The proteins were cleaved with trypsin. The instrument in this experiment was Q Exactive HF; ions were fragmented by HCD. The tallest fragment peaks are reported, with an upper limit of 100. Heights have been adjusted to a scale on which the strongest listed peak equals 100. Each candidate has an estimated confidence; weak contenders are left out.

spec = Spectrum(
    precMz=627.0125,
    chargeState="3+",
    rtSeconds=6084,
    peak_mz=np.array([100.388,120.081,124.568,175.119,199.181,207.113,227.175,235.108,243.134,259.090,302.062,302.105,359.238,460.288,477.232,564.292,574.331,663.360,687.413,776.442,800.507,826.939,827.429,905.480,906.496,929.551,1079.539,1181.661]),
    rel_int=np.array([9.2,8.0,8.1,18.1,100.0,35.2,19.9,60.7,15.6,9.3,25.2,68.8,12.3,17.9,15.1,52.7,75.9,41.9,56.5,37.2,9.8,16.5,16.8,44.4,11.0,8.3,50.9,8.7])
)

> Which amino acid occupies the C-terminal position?
Arginine [R].

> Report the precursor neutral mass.
It comes to 1878.016 Da, via (m/z − 1.00728) × 3.

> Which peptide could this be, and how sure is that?
1) IILTGHDAEEIINTALR	0.99

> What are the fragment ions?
[(175.119, "y1 +R"), (359.238, "y3 +AL"), (460.288, "y4 +T"), (574.331, "y5 +N"), (687.413, "y6 +I"), (800.507, "y7 +I"), (929.551, "y8 +E"), (826.939, "y15^2"), (227.175, "b2 +II"), (1079.539, "b10"), (199.181, "a2"), (243.134, "internal EI")]